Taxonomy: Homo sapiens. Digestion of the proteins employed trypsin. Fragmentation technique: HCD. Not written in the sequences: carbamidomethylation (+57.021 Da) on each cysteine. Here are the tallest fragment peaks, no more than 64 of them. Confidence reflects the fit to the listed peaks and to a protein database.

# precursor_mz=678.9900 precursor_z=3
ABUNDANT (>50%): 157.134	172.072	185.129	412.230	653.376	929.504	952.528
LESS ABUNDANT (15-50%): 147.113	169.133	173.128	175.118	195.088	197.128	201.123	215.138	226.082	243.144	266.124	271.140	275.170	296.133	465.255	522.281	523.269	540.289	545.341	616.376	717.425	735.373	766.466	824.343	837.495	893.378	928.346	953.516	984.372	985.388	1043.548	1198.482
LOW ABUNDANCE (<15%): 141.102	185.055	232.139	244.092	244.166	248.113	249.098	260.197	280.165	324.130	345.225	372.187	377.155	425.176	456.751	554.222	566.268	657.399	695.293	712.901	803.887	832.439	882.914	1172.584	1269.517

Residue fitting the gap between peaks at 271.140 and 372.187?
Taking the difference yields 101.047, in agreement with threonine (T), residue mass 101.048.

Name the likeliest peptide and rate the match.
[Carbamyl]-GAVTGHEECVDALLQHGAK, probability 0.90

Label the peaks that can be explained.
y1 = 147.113, b2 = 172.072, internal-GH = 195.088, y2-17 = 201.123, a3 = 243.144, internal-QH = 266.124, b3 = 271.140, y3 = 275.170, internal-TGH = 296.133, internal-GHE = 324.130, b4 = 372.187, y4 = 412.230, internal-TGHE = 425.176, y5 = 540.289, b6 = 566.268, y6 = 653.376, y14^2 = 803.887, b8 = 824.343, y8 = 837.495, y16^2 = 882.914, y9 = 952.528, b11 = 1198.482, b12 = 1269.517
Further peaks fit a co-eluting peptide: ALENPDTASLLGR, charge 2, m/z 678.86; its peaks: y1 = 175.118, b2 = 185.129, y2 = 232.139, y3 = 345.225, y5 = 545.341, y6 = 616.376, y7 = 717.425, y9 = 929.504, y10 = 1043.548, y11 = 1172.584